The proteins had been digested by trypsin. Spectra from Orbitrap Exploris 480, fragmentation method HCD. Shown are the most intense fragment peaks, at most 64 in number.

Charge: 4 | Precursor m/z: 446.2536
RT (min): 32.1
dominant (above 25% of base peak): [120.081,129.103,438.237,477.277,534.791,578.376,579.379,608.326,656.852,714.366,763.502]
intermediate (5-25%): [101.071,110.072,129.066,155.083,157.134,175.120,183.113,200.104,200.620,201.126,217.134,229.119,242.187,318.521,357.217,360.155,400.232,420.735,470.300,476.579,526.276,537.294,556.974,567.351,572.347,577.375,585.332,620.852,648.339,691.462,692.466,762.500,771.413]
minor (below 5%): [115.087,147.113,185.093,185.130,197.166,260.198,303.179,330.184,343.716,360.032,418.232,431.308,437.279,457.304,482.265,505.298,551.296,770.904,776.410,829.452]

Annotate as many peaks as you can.
m/z 656.852: y10++
m/z 534.791: y8++
m/z 438.237: y10+++
m/z 477.277: y7++
m/z 120.081: imm(F)
m/z 608.326: y9++
m/z 714.366: y11++
m/z 420.735: y6++
m/z 101.071: imm(Q)
m/z 400.232: y3
m/z 200.620: y3++
m/z 175.120: y1
m/z 201.126: int. ID-CO
m/z 470.300: b4
m/z 242.187: b2
m/z 229.119: int. ID
m/z 567.351: b5
m/z 526.276: y8-NH3++
m/z 537.294: y4
m/z 556.974: y13+++
m/z 648.339: y10-NH3++
m/z 771.413: y12++ M+1
m/z 318.521: y7+++
m/z 110.072: imm(H)
m/z 360.155: int. DPF
m/z 476.579: y11+++
m/z 357.217: int. KID
m/z 770.904: y12++
m/z 303.179: y2
m/z 776.410: int. PFDLFR
m/z 829.452: b7

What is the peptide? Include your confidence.
LKIDPFDLFRHPQR (confident)